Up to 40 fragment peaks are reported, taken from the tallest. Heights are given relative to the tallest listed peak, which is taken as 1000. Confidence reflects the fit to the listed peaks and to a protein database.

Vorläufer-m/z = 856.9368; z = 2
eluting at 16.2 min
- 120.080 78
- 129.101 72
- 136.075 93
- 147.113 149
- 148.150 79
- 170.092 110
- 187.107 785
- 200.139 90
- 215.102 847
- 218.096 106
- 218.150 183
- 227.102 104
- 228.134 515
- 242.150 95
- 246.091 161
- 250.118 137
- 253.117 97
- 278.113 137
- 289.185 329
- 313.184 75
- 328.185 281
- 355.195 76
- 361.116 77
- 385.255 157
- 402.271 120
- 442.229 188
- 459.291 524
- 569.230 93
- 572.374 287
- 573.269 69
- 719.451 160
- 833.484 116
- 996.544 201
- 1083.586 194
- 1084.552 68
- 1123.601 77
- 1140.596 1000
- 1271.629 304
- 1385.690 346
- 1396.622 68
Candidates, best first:
1. DVINMGSYNFLGLAAK [99%]
Elemental formula: C77H121N19O23S
Error: -0.8 ppm
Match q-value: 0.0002
Precursor neutral mass: 1711.859 Da
Order not shown by the fragments: D1-V2
Ion assignments:
120.080  Imm-F
129.101  y1-H2O
136.075  Imm-Y
147.113  y1
187.107  a2
200.139  y2-H2O
215.102  b2
218.096  internal NM-CO
218.150  y2
228.134  internal IN
242.150  internal GLA
246.091  internal NM
250.118  internal YN-CO
278.113  internal YN
289.185  y3
313.184  internal GLAA
328.185  b3
402.271  y4
442.229  b4
459.291  y5
572.374  y6
573.269  b5
719.451  y7
833.484  y8
996.544  y9
1083.586  y10
1140.596  y11
1271.629  y12
1385.690  y13

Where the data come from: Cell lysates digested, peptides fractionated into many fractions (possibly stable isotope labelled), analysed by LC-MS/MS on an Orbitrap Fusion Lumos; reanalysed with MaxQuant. Sample conditions: material: cells. Enzyme used for proteolysis: trypsin. MS used: Orbitrap Fusion Lumos.